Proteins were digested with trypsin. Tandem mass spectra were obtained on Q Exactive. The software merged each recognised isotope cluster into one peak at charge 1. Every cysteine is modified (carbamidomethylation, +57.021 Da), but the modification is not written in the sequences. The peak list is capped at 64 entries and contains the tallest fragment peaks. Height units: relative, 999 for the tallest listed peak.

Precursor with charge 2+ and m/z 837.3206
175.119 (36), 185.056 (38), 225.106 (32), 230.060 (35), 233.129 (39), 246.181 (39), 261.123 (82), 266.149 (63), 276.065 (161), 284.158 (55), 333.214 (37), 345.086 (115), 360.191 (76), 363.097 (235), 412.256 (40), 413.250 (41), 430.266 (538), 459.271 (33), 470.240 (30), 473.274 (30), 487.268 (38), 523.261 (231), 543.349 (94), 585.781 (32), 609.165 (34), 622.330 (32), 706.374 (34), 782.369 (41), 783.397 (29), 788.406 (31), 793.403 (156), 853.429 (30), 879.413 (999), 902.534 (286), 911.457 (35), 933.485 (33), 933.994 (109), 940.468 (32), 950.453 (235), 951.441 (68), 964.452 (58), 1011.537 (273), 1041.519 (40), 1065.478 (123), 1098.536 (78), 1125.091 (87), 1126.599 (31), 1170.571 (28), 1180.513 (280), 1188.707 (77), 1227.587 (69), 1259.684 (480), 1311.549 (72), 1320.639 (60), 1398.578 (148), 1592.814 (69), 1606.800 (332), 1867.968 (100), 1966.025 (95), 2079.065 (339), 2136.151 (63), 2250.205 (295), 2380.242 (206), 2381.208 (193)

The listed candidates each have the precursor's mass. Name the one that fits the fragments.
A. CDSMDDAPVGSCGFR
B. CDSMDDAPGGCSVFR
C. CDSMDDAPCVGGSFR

Pick C, CDSMDDAPCVGGSFR. Count of matched b and y ions: 11 for A, 11 for B and 13 for C.

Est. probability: 99%
Annotation:
879.41 y_8
1180.51 y_11
363.10 b_3
950.45 y_9
523.26 y_5
276.07 b_2
1398.58 y_13
1065.48 y_10
345.09 b_3-H2O
1311.55 y_12
782.37 y_7
175.12 y_1
609.17 b_5
622.33 y_6